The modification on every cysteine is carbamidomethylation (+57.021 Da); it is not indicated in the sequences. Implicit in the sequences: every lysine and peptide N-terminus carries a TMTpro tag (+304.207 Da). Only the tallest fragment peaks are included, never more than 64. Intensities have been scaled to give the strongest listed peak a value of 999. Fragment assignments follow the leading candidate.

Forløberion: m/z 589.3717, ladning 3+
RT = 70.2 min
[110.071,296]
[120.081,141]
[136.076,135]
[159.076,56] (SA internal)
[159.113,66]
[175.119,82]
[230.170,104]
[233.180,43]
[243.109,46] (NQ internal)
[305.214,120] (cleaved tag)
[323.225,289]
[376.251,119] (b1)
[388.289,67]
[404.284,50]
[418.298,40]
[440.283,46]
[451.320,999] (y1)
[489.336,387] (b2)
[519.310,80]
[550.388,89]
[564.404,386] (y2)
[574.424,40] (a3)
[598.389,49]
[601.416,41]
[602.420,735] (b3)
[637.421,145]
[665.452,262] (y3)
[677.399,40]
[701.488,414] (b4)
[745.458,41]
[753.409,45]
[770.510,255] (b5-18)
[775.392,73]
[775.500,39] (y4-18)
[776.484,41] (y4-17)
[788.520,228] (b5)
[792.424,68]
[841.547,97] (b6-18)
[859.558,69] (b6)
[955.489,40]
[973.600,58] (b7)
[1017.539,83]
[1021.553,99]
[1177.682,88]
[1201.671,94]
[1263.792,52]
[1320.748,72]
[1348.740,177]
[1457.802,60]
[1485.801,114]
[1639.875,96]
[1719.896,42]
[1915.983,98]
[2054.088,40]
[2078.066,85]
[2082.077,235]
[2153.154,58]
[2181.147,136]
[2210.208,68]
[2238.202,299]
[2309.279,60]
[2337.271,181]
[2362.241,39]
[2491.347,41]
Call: ALLVSANQTLK (0.99)
Mods: only the fixed ones
Molecular formula: C67[13C]14H142N16[15N]4O22
Precursor mass error: -1.5 ppm
Intensity explained: 50%
Backbone bonds with an ion: 10 of 10
Neutral mass: 1765.093 Da
Order not shown by the fragments: none

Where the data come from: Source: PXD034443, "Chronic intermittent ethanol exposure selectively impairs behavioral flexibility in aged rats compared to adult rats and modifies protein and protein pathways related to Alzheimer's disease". Taxonomy: Rattus norvegicus. The sample: material: hippocampus; time: young adult (8 weeks old at start); tmt mix: ethanol gavage and water gavage rats; fraction: 20. For digestion, trypsin was used. Instrument for these spectra: Q Exactive HF.